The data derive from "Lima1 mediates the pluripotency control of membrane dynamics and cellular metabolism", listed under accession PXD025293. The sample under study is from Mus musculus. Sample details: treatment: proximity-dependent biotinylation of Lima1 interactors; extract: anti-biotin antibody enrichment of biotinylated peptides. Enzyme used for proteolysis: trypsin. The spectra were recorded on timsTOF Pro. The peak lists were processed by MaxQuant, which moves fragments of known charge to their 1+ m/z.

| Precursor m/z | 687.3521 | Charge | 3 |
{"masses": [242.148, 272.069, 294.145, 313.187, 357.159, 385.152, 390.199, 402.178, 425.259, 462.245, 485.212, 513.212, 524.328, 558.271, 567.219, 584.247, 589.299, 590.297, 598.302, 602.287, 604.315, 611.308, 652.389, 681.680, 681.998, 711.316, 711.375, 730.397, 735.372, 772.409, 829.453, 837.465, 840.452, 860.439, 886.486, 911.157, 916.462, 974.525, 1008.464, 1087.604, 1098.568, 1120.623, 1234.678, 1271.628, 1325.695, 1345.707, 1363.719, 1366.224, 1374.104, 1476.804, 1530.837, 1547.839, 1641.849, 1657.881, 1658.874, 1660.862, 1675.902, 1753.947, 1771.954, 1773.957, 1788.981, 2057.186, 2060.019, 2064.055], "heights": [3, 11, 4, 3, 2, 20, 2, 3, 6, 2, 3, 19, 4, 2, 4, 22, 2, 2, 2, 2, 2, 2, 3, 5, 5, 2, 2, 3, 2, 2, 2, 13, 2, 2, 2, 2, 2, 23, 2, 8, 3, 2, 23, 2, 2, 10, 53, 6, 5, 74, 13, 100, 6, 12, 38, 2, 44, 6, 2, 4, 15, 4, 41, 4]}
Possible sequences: {"[Glu->pyro-Glu]-EC[Carbamidomethyl]LQALEFLHANQVIHR": 0.80}
Annotation:
m/z 425.259: y3 +IHR
m/z 524.328: y4 +V
m/z 652.389: y5 +Q
m/z 837.465: y7 +AN
m/z 974.525: y8 +H
m/z 1087.604: y9 +L
m/z 1234.678: y10 +F
m/z 1363.719: y11 +E
m/z 1476.804: y12 +L
m/z 1547.839: y13 +A
m/z 1675.902: y14 +Q
m/z 1788.981: y15 +L
m/z 272.069: b2 +[Glu->pyro-Glu]-EC[Carbamidomethyl]
m/z 385.152: b3 +L
m/z 513.212: b4 +Q
m/z 584.247: b5 +A
m/z 1345.707: y11-H2O
m/z 730.397: y12-NH3^2+
m/z 1657.881: y14-H2O
m/z 1658.874: y14-NH3
m/z 829.453: y14-H2O^2+
m/z 1771.954: y15-NH3
m/z 886.486: y15-NH3^2+
m/z 567.219: b5-NH3
m/z 357.159: a3
m/z 681.680: parent-NH3^3+
m/z 242.148: int(LQ)
m/z 313.187: int(LQA)
m/z 390.199: int(LEF)
m/z 402.178: int(C[Carbamidomethyl]LQ)